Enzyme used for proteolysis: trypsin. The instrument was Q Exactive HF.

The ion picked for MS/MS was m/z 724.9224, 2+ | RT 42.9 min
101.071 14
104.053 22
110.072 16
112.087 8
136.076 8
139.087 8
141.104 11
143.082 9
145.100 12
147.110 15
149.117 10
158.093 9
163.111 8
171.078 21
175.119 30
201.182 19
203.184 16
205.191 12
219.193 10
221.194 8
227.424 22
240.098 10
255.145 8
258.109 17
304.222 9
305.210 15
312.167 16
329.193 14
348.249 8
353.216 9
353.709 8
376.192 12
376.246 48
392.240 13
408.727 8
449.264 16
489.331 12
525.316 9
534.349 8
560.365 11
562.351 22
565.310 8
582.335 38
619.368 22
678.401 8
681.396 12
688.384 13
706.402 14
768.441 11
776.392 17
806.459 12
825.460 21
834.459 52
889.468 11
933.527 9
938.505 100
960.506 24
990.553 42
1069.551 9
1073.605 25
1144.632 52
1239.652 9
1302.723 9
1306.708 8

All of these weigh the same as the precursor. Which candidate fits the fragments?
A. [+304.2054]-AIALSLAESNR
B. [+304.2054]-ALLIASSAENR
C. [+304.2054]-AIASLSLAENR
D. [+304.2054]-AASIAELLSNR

The answer is A.

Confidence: secure
Annotated peaks: {"376.246": "b1", "175.119": "y1", "1073.605": "y10", "960.506": "y9", "776.392": "y7", "305.210": "intact tag", "376.192": "y3", "489.331": "b2", "889.468": "y8", "560.365": "b3", "158.093": "y1-NH3", "348.249": "a1", "112.087": "imm R-NH3"}